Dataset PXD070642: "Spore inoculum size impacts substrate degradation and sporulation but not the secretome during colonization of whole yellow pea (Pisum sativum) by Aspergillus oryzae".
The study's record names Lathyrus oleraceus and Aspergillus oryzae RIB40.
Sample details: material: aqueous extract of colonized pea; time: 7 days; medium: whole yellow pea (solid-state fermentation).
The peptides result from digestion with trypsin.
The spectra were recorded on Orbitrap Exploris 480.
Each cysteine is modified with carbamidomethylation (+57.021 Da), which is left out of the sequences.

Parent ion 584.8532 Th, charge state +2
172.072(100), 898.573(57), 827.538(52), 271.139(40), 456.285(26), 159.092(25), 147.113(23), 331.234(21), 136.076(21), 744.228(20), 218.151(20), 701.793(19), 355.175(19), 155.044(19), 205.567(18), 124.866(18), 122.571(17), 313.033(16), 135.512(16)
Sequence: GNVAGNILVIAK (confidence 0.99)
Elemental formula: C52H93N15O15
Calculated monoisotopic mass: 1167.6976 Da
Error: -4.9 ppm
Intensity explained: 61%
Source protein: DNA, SC005 (AO090005001484, Q2UPW2)
Protein positions: 25-36
Species: Aspergillus oryzae
Order not fixed by the main ion series: G1-N2, G5-V9
Fragment ions:
- y(1), 147.113
- y(2), 218.151
- y(3), 331.234
- y(8), 827.538
- y(9), 898.573
- b(2), 172.072
- b(3), 271.139
- b(2)-NH3, 155.044